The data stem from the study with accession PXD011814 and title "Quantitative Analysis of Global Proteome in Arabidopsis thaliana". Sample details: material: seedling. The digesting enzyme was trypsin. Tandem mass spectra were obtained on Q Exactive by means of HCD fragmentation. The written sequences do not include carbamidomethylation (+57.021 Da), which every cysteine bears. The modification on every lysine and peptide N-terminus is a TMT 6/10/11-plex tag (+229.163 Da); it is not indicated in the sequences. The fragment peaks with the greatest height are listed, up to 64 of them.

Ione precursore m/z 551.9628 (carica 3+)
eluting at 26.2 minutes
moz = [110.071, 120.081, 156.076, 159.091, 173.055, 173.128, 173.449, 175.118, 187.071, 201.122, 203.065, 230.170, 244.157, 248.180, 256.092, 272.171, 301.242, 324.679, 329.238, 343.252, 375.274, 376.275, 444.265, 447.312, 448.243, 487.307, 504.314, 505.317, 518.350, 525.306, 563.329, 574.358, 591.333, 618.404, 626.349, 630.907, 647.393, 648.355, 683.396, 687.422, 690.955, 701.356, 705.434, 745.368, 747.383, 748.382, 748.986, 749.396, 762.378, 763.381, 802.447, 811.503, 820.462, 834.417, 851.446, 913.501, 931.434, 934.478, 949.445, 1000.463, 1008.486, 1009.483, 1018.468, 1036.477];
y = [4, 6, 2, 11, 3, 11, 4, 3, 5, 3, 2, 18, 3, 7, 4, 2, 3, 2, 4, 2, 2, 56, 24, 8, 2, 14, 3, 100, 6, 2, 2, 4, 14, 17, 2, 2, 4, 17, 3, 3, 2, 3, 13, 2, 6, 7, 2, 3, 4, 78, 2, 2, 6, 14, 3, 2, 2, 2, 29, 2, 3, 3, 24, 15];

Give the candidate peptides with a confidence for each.
VDFGDADSLEK
How sure: 99%
Could also be: nothing close

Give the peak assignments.
376.275 y1; 505.317 y2; 618.404 y3; 705.434 y4; 820.462 y5; 329.238 b1; 444.265 b2; 591.333 b3; 648.355 b4; 763.381 b5; 834.417 b6; 949.445 b7; 1036.477 b8; 487.307 y2-H2O; 244.157 y2-H2O 2+; 687.422 y4-H2O; 802.447 y5-H2O; 745.368 b5-H2O; 931.434 b7-H2O; 1018.468 b8-H2O; 301.242 a1; 1008.486 a8; 173.055 internal GD; 173.128 internal SL-CO; 187.071 internal DA; 201.122 internal SL; 203.065 internal DS; 120.081 immonium F; 230.170 tag ion; 1009.483 a8 isotope

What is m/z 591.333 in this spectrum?
m/z 591.333 is identified as b3, representing the first 3 residues (VDF), charge 1+.